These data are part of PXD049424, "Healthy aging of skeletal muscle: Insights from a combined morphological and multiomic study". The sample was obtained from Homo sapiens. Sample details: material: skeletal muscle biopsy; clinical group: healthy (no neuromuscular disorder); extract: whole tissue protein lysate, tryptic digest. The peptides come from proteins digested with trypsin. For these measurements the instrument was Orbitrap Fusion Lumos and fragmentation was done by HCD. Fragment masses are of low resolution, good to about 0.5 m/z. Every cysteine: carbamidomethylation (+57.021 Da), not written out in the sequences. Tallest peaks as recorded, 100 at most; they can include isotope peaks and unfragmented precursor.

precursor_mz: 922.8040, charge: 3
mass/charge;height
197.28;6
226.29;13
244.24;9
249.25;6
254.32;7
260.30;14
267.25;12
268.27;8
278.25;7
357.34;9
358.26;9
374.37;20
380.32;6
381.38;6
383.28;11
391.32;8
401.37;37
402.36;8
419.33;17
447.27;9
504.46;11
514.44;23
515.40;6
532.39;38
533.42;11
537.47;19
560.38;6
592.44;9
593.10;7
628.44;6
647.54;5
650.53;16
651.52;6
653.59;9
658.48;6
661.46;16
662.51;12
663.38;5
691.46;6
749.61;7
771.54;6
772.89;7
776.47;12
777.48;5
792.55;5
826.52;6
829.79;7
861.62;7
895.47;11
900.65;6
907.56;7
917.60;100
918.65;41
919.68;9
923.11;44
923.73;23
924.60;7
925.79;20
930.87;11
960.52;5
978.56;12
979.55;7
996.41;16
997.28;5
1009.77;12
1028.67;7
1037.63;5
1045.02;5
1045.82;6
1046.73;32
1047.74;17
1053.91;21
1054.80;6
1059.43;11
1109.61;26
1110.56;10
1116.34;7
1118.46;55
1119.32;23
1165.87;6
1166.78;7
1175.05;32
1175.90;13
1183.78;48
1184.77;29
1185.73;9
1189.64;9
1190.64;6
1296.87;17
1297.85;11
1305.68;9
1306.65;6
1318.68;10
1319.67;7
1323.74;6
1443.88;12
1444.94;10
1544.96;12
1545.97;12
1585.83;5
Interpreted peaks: [(260.30, "y2"), (357.34, "y3-NH3"), (374.37, "y3"), (391.32, "a3"), (401.37, "b3-H2O"), (419.33, "b3"), (504.46, "a4"), (514.44, "b4-H2O"), (532.39, "b4"), (533.42, "b4 M+1"), (537.47, "y4"), (592.44, "y10^2"), (650.53, "y5"), (651.52, "y5 M+1"), (653.59, "b11-H2O^2"), (661.46, "b5"), (749.61, "y6"), (776.47, "b6"), (777.48, "b6 M+1"), (792.55, "b13^2"), (829.79, "y14^2"), (895.47, "y15^2"), (900.65, "y8-NH3"), (907.56, "b7"), (917.60, "y8"), (918.65, "y8 M+1"), (925.79, "b15^2"), (930.87, "y16^2"), (960.52, "b8-H2O"), (978.56, "b8"), (979.55, "b8 M+1"), (996.41, "y17^2"), (1009.77, "b17^2"), (1028.67, "y9-H2O"), (1046.73, "y9"), (1047.74, "y9 M+1"), (1053.91, "y18^2"), (1059.43, "b18^2"), (1109.61, "b9"), (1110.56, "b9 M+1"), (1118.46, "y19^2"), (1166.78, "y10-NH3"), (1175.05, "y20^2"), (1183.78, "y10"), (1184.77, "y10 M+1"), (1296.87, "y11"), (1297.85, "y11 M+1"), (1305.68, "b11-H2O"), (1323.74, "b11"), (1443.88, "y12"), (1444.94, "y12 M+1"), (1544.96, "y13"), (1545.97, "y13 M+1")]
Possible peptides:
#1 (+27.99)-FDKIEDMAMLTFLHEPAVLYNLK [moderate]
Precursor neutral mass: 2765.390 Da